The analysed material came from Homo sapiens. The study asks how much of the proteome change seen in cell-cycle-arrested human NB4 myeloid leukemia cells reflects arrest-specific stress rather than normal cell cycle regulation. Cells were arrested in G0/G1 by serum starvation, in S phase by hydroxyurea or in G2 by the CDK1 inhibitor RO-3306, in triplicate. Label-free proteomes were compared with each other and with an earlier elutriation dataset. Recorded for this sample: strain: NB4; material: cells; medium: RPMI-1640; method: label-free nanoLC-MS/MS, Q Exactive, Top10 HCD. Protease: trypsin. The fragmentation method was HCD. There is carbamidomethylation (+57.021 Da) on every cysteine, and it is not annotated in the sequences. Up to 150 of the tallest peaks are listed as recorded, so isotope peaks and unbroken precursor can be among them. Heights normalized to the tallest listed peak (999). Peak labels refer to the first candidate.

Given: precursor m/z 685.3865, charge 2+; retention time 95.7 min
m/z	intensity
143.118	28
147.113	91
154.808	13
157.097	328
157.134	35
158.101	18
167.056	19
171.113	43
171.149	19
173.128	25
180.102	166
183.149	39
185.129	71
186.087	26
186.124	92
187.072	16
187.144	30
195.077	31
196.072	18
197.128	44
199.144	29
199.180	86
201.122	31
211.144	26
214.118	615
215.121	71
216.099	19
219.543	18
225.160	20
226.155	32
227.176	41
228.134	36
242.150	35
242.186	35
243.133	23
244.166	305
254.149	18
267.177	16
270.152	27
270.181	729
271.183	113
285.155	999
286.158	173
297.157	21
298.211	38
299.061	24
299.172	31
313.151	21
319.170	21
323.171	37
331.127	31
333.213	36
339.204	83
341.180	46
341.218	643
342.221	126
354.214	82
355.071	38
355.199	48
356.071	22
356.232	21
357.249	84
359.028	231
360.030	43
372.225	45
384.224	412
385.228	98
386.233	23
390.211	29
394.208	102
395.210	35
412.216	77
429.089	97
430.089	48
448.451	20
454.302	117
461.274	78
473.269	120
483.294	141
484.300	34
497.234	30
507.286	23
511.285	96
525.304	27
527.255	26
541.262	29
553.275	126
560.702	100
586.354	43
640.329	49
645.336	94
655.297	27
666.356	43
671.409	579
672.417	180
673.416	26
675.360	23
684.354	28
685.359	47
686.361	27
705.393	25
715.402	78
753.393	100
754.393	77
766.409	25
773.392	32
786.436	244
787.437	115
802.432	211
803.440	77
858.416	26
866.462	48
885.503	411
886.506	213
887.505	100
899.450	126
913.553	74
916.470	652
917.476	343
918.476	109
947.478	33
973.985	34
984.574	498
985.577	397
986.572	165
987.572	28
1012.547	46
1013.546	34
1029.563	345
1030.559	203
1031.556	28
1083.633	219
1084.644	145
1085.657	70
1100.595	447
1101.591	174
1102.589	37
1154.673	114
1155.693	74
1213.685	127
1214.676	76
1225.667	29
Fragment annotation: 147.113: y1 +K, 244.166: y2 +P, 372.225: y3 +Q, 473.269: y4 +T, 586.354: y5 +L, 715.402: y6 +E, 802.432: y7 +S, 916.470: y8 +N, 1029.563: y9 +I, 1100.595: y10 +A, 1213.685: y11 +I, 157.097: b1 +[Carbamyl]-I, 270.181: b2 +I, 341.218: b3 +A, 454.302: b4 +I, 226.155: y2-H2O, 354.214: y3-H2O, 355.199: y3-NH3, 899.450: y8-NH3, 766.409: b7-H2O, 242.186: a2, 298.211: int(IAI), 299.172: int(AIN), 331.127: int(NSE), 158.101: b1 iso1, 271.183: b2 iso1, 342.221: b3 iso1, 803.440: y7 iso1, 917.476: y8 iso1, 918.476: y8 iso2, 1030.559: y9 iso1, 1031.556: y9 iso2, 1101.591: y10 iso1, 1102.589: y10 iso2
Putative peptide: [Carbamyl]-IIAINSELTQPK - 0.99
Mods: carbamylation on the N-terminus
Molecular formula: C60H104N16O20
Share of listed intensity explained: 38%
From protein: Fatty acyl-CoA reductase 1 (FAR1, Q8WVX9)
Location: 79-90
Protein's organism: Homo sapiens
Precursor neutral mass: 1368.758 Da
Order taken from the database: none